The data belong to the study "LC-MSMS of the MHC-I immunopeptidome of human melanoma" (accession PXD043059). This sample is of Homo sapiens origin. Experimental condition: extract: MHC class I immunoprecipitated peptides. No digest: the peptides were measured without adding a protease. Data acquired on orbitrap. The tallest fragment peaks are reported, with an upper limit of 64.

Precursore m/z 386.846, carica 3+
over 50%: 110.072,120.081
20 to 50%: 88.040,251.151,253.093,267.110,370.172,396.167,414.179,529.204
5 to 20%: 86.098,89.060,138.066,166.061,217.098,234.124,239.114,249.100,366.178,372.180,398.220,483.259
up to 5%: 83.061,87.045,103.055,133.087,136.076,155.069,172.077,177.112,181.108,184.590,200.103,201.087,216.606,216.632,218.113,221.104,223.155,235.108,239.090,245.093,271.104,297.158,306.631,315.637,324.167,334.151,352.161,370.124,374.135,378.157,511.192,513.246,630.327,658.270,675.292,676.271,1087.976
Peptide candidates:
  HEFDFIHDV [99%]
Mods: none
Molecular formula: C54H71N13O16
Calculated mass: 1157.5142 Da
Matched intensity: 83%
Bond coverage: 5 of 8
Observed mass: 1157.516 Da
Assignments: 86.098 imm L/I | 88.040 imm D | 110.072 imm H | 120.081 imm F | 223.155 internal IH-CO | 239.114 a2 | 249.100 b2-H2O | 251.151 internal IH | 253.093 internal HD | 267.110 b2 | 352.161 y3-H2O | 366.178 internal IHD | 370.172 y3 | 396.167 b3-H2O | 398.220 internal FIH | 414.179 b3 | 483.259 y4 | 511.192 b4-H2O | 513.246 internal DFIH | 529.204 b4 | 630.327 y5 | 658.270 b5-H2O | 676.271 b5